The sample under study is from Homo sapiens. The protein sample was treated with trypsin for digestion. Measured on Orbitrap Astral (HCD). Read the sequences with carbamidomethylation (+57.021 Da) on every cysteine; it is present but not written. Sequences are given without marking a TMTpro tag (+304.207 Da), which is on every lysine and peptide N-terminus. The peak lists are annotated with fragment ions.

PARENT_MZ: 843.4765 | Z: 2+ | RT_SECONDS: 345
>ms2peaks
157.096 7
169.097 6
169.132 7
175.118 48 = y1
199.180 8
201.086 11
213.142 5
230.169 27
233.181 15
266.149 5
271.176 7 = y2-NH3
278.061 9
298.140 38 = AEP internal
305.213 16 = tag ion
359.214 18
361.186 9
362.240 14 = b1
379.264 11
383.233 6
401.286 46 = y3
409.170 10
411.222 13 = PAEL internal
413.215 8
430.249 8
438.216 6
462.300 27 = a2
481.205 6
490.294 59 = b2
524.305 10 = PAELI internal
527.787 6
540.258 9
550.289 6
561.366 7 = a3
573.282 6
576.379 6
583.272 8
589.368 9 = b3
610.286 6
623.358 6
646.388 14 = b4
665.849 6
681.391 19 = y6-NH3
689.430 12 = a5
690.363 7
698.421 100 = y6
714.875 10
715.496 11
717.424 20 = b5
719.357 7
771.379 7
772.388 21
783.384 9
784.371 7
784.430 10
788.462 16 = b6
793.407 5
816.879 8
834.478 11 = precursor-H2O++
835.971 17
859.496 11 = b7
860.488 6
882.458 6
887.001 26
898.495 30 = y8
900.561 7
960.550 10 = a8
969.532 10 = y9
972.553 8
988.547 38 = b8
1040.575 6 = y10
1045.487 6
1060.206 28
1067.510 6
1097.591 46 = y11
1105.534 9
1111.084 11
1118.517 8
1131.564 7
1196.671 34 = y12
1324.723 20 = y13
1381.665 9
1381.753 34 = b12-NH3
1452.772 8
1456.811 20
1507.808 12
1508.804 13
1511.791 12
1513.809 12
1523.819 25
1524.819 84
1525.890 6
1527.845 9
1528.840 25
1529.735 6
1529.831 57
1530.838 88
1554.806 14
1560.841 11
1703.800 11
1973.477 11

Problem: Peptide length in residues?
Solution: It contains 14 residues.

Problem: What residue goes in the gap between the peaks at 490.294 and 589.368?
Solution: For a gap of 99.074, the match is valine (V), with residue mass 99.068.

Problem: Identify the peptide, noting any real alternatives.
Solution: GQVGAAAEPAELIR
How sure: 0.99

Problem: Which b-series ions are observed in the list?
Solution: b1, b2, b3, b4, b5, b6, b7 and b8.